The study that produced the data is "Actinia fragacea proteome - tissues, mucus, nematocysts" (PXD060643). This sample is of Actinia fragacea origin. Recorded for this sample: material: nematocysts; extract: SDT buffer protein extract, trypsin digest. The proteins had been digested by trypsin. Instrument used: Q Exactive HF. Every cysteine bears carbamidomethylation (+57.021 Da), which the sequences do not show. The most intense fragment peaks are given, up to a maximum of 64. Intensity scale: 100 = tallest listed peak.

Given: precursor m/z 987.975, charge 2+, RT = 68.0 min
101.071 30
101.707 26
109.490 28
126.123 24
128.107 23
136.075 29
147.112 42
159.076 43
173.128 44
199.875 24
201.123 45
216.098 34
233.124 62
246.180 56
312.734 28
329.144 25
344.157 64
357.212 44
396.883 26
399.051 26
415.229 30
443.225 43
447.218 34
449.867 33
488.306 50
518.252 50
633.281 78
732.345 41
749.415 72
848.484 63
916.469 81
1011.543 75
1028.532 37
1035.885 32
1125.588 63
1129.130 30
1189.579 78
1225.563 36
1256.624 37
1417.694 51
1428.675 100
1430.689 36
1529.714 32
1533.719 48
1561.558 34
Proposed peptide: TGGQVDDLCIALVDAANDK
Probability correct: 99%
Modifications: only the fixed ones
Molecular formula: C81H135N23O32S
Theoretical neutral mass: 1973.9364 Da
Explained intensity: 39%
Bonds covered: 12 of 18
Neutral mass: 1973.935 Da
Residues the ladder does not order: T1-G2, D7-L8, C9-I10, A11-L12, A16-D18
What each peak is: 916.469 y9+; 633.281 y6+; 1189.579 y11+; 1011.543 y10-H2O+; 344.157 b4+; 1417.694 y13+; 518.252 y5+; 443.225 b5+; 159.076 b2+; 147.112 y1+; 732.345 y7+; 447.218 y4+; 216.098 b3+; 415.229 a5+; 101.071 Imm-Q